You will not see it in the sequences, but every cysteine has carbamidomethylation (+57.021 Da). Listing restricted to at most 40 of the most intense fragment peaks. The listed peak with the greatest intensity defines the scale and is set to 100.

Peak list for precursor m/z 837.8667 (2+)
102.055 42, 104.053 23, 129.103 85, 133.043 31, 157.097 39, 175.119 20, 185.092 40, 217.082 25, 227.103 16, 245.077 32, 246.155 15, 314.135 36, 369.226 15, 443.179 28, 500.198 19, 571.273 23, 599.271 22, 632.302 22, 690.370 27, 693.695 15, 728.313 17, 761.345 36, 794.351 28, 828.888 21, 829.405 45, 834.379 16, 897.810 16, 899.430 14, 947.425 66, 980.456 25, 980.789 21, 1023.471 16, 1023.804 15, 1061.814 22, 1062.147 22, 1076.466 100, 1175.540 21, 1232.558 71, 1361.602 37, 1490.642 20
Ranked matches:
#1 SPEEGVEWEQEEAR - 0.99
Modifications: none
Chemical formula: C70H103N19O29
Precursor error: +1.2 ppm
Neutral mass: 1673.719 Da
Marked peaks: 102.055 imm(E), 157.097 a2, 175.119 y1, 185.092 b2, 227.103 int(PE), 246.155 y2, 314.135 b3, 443.179 b4, 500.198 b5, 571.273 a6, 599.271 b6, 632.302 y5, 728.313 b7, 761.345 y6, 794.351 y13 2+, 947.425 y7, 1076.466 y8, 1175.540 y9, 1232.558 y10, 1361.602 y11, 1490.642 y12

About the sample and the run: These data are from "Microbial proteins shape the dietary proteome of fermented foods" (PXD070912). Bead-beating lysis in 5% SDS, S-Trap digestion with trypsin, 1 µg peptides on 75 cm PepMap C18 nanoLC, 140 min gradient, Orbitrap Exploris 480 DDA top-15. Conditions of this sample: material: tempeh; extract: SDS lysate, S-Trap tryptic peptides. The peptides result from digestion with trypsin. Measured on Orbitrap Exploris 480 (HCD).